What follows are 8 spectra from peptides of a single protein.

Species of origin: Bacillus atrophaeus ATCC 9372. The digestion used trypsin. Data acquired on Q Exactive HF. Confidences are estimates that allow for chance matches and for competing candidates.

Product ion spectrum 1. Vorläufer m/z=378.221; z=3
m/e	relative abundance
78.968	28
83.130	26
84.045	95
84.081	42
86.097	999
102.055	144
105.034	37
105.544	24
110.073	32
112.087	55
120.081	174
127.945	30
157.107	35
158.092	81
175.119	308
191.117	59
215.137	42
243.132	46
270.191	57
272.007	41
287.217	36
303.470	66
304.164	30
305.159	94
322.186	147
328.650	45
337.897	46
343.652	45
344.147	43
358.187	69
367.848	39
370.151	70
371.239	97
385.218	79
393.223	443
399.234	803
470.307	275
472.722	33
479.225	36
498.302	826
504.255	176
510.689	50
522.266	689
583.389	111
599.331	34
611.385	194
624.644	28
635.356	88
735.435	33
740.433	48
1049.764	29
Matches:
- RLEVLEAFR	almost certain, 99%
Peak labels: {"y1": 175.119, "y2": 322.186, "y3": 393.223, "y4": 522.266, "y5": 635.356, "b2": 270.191, "b3": 399.234, "b4": 498.302, "b5": 611.385, "b6": 740.433, "y1-H2O": 157.107, "y1-NH3": 158.092, "y2-NH3": 305.159, "y4-H2O": 504.255, "b3-H2O²⁺": 191.117, "a3": 371.239, "a4": 470.307, "a5": 583.389, "internal-LE-CO": 215.137, "internal-LE": 243.132, "Imm-E-H2O": 84.045, "Imm-L/I": 86.097, "Imm-E": 102.055, "Imm-R-NH3": 112.087, "Imm-F": 120.081}

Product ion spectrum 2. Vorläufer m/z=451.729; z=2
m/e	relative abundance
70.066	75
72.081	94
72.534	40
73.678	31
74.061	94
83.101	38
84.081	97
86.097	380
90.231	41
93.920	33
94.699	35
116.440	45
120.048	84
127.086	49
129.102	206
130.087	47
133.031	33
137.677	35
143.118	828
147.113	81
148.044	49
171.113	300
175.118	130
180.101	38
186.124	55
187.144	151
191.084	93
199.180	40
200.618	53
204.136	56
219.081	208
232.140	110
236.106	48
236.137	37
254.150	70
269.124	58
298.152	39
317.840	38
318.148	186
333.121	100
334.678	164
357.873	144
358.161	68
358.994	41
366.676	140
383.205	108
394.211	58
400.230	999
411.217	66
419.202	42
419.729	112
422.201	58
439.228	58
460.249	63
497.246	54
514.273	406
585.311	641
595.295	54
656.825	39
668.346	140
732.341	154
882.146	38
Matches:
- GLM[Oxidation]ANPAGR	almost certain, 99%
Peak labels: {"y1": 175.118, "y2": 232.140, "y4": 400.230, "y4²⁺": 200.618, "y5": 514.273, "y6": 585.311, "y7": 732.341, "y7²⁺": 366.676, "b2": 171.113, "b3": 318.148, "y4-NH3": 383.205, "y5-NH3": 497.246, "y7-CH4SO": 668.346, "y7-CH4SO²⁺": 334.678, "y7-NH3²⁺": 358.161, "b3-CH4SO": 254.150, "b5-CH4SO": 439.228, "a2": 143.118, "parent-CH4SO²⁺": 419.729, "internal-M[Oxidation]A-CO": 191.084, "internal-M[Oxidation]A": 219.081, "internal-M[Oxidation]AN": 333.121, "Imm-P": 70.066, "Imm-L/I": 86.097}

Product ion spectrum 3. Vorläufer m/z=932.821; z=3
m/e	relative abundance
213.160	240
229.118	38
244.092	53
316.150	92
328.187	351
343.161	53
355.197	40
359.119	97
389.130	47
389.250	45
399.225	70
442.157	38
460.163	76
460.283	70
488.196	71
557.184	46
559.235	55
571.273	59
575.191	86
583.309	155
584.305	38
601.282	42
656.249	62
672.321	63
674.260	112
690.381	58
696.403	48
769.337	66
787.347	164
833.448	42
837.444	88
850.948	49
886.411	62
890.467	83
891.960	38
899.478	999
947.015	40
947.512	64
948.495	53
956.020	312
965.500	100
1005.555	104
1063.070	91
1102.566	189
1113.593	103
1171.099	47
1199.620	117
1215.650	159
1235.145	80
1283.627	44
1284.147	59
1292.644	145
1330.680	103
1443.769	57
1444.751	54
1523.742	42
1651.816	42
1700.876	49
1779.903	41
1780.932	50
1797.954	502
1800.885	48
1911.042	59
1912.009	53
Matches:
- VIDAGDTDVLPGSLLDIHQFTEANKK	almost certain, 99%
Peak labels: {"y3": 389.250, "y4": 460.283, "y6": 690.381, "y7": 837.444, "y8": 965.500, "y9": 1102.566, "y10": 1215.650, "y11": 1330.680, "y12": 1443.769, "y15": 1700.876, "y15²⁺": 850.948, "y16": 1797.954, "y16²⁺": 899.478, "y17": 1911.042, "y17²⁺": 956.020, "y18²⁺": 1005.555, "y19²⁺": 1063.070, "y20²⁺": 1113.593, "y21²⁺": 1171.099, "y22²⁺": 1199.620, "y23²⁺": 1235.145, "y24²⁺": 1292.644, "b2": 213.160, "b3": 328.187, "b4": 399.225, "b6": 571.273, "b7": 672.321, "b8": 787.347, "b9": 886.411, "y16-NH3": 1780.932, "y16-H2O²⁺": 890.467, "y17-H2O²⁺": 947.015, "y24-H2O²⁺": 1283.627, "y24-NH3²⁺": 1284.147, "b8-H2O": 769.337, "internal-ID": 229.118, "internal-DAG": 244.092, "internal-TDV": 316.150, "internal-LPGS": 355.197, "internal-DAGD": 359.119, "internal-GDTD": 389.130, "internal-PGSLLD": 583.309, "y17-H2O²⁺ M+1": 947.512}

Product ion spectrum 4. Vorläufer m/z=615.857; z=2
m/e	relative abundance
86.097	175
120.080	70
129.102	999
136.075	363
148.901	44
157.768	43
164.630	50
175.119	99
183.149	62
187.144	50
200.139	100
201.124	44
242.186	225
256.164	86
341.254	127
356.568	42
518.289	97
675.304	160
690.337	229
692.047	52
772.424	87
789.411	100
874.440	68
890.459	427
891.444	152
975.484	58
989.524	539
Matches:
- LKVTVGDEITR	almost certain, 99%
Peak labels: {"y1": 175.119, "y4": 518.289, "y6": 690.337, "y7": 789.411, "y8": 890.459, "y9": 989.524, "b2": 242.186, "b3": 341.254, "internal-VT": 201.124, "Imm-L/I": 86.097}

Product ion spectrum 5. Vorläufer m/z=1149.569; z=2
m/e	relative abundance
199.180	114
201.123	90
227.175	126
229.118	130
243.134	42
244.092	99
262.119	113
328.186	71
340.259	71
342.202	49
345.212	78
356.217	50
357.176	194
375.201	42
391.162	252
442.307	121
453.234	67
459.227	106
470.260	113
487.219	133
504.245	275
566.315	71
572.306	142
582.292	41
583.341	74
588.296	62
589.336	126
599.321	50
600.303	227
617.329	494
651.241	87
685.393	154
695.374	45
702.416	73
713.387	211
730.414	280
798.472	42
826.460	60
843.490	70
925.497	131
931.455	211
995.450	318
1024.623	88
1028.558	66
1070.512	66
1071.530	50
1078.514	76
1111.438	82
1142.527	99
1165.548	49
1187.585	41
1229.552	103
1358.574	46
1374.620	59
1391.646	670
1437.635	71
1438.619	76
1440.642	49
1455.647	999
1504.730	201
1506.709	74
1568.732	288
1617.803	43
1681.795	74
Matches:
- LIFNEILPESFPYM[Oxidation]NEPTK	almost certain, 99%
Peak labels: {"y3": 345.212, "y5": 588.296, "y8": 995.450, "y9": 1142.527, "y10": 1229.552, "y11": 1358.574, "y12": 1455.647, "y13": 1568.732, "y14": 1681.795, "b2": 227.175, "b5": 617.329, "b6": 730.414, "b7": 843.490, "y3-NH3": 328.186, "y8-CH4SO": 931.455, "y9-CH4SO": 1078.514, "y10-CH4SO": 1165.548, "y12-CH4SO": 1391.646, "y12-H2O": 1437.635, "y12-NH3": 1438.619, "y13-CH4SO": 1504.730, "b5-H2O": 599.321, "b5-NH3": 600.303, "b6-NH3": 713.387, "b7-NH3": 826.460, "a2": 199.180, "a5": 589.336, "a6": 702.416, "internal-EI": 243.134, "internal-NE": 244.092, "internal-FN": 262.119, "internal-EIL": 356.217, "internal-NEI": 357.176, "internal-IFN": 375.201, "internal-FNE": 391.162, "internal-NEIL": 470.260, "internal-IFNE": 504.245, "internal-PYM[Oxidation]NE": 651.241}

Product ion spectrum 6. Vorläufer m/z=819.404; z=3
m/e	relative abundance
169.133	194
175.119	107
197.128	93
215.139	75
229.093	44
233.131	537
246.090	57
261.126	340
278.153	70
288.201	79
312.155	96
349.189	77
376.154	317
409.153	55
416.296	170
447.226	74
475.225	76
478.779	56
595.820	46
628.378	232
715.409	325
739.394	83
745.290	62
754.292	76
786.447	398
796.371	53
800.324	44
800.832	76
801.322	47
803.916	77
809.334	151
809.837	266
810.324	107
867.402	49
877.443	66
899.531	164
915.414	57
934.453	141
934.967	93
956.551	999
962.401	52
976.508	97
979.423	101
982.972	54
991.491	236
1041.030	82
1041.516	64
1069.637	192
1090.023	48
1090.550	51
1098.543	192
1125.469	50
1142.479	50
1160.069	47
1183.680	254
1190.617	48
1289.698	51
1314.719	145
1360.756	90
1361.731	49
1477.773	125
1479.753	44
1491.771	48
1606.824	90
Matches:
- M[Oxidation]LDVNNFEYMNIGLASPDKIR	almost certain, 99%
Peak labels: {"y1": 175.119, "y2": 288.201, "y3": 416.296, "y5": 628.378, "y6": 715.409, "y7": 786.447, "y8": 899.531, "y9": 956.551, "y9²⁺": 478.779, "y10": 1069.637, "y11": 1183.680, "y12": 1314.719, "y13": 1477.773, "y13²⁺": 739.394, "y14": 1606.824, "y14²⁺": 803.916, "y15²⁺": 877.443, "y17²⁺": 991.491, "y18²⁺": 1041.030, "y19²⁺": 1098.543, "b2": 261.126, "b3": 376.154, "b4": 475.225, "b8": 979.423, "b9": 1142.479, "y17-NH3²⁺": 982.972, "y19-NH3²⁺": 1090.023, "b2-CH4SO": 197.128, "b3-CH4SO": 312.155, "b8-CH4SO": 915.414, "b8-NH3": 962.401, "a2": 233.131, "a4": 447.226, "internal-NN": 229.093, "internal-MN": 246.090, "internal-YMN": 409.153}

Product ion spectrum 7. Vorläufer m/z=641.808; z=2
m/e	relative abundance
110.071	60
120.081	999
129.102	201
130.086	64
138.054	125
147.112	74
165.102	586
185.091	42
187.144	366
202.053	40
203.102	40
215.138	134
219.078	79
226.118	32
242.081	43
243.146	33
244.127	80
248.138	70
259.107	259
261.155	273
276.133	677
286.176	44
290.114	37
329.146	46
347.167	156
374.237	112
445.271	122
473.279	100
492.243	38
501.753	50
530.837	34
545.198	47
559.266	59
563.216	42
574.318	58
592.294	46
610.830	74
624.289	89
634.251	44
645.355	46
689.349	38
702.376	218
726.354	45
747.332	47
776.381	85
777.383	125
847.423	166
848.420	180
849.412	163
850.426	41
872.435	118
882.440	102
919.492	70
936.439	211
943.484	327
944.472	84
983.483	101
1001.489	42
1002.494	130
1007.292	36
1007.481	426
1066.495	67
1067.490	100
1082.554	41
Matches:
- FQASM[Oxidation]GAEAINK	almost certain, 99%
Peak labels: {"y1": 147.112, "y2": 261.155, "y3": 374.237, "y4": 445.271, "y5": 574.318, "y6": 645.355, "y7": 702.376, "y8": 849.412, "y9": 936.439, "y10": 1007.481, "b2": 276.133, "b3": 347.167, "y1-H2O": 129.102, "y1-NH3": 130.086, "y2-H2O": 243.146, "y2-NH3": 244.127, "y10-CH4SO": 943.484, "y11-H2O²⁺": 559.266, "b2-NH3": 259.107, "a2": 248.138, "internal-GAEA": 329.146, "Imm-F": 120.081}

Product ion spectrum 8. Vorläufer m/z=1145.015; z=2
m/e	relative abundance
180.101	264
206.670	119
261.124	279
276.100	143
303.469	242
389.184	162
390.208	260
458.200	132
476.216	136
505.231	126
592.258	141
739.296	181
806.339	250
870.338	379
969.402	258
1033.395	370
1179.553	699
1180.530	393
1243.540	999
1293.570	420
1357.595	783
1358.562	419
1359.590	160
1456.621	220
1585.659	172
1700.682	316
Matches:
- LM[Oxidation]QSLDEVNPIYMM[Oxidation]SDSGAR	highly likely, 95%
Peak labels: {"y4": 390.208, "y5": 505.231, "y6": 592.258, "y7": 739.296, "y8": 870.338, "y9": 1033.395, "y11": 1243.540, "y12": 1357.595, "y13": 1456.621, "y14": 1585.659, "y15": 1700.682, "b2": 261.124, "b3": 389.184, "b4": 476.216, "y8-CH4SO": 806.339, "y9-CH4SO": 969.402, "b4-H2O": 458.200, "internal-M[Oxidation]Q": 276.100}

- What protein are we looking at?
  DNA-directed RNA polymerase subunit beta' (rpoC, A0ABM5M3F4).

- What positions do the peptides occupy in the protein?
  MLDVNNFEYMNIGLASPDKIR (1-21), FQASMGAEAINK (166-177), RLEVLEAFR (209-217), LIFNEILPESFPYMNEPTK (565-583), LMQSLDEVNPIYMMSDSGAR (716-735), GLMANPAGR (749-757), LKVTVGDEITR (1010-1020), VIDAGDTDVLPGSLLDIHQFTEANKK (1080-1105).

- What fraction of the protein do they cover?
  They cover 127 of 1199 residues (11%).